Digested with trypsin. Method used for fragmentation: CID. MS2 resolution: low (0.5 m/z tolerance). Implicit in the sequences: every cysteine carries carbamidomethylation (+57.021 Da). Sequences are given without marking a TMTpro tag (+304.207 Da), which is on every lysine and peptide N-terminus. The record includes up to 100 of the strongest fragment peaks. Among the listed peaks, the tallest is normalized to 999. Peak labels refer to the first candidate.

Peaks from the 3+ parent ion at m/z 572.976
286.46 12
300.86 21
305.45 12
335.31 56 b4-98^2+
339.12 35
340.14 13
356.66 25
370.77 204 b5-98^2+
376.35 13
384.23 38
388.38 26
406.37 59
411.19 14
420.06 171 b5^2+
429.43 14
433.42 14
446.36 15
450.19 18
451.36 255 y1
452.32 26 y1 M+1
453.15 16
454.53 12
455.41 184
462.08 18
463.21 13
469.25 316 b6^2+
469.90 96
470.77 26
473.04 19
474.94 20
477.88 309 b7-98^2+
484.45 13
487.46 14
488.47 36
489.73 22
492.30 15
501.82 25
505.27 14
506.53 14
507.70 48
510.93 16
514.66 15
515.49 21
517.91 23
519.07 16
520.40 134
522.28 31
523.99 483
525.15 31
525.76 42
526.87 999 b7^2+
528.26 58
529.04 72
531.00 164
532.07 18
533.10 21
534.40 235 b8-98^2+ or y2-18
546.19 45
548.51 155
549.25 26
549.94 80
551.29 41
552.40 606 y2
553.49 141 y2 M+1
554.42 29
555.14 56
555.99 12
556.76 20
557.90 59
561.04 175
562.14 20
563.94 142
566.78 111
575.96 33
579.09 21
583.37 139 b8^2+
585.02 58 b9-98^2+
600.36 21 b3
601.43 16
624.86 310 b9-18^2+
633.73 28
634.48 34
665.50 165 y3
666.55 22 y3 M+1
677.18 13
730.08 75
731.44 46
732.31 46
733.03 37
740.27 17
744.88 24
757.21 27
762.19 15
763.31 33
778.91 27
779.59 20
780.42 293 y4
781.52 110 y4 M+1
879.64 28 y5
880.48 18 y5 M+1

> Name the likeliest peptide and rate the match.
ASHS(ph)AVDITK
Confidence: 95%
Could also be: nothing close

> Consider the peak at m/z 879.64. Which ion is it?
m/z: 879.64 | Ion: y5 | Description: the last 5 residues (VDITK), charge 1+

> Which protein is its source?
Gephyrin (Gphn, Q8BUV3), residues 335 to 344.

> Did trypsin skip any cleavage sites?
No.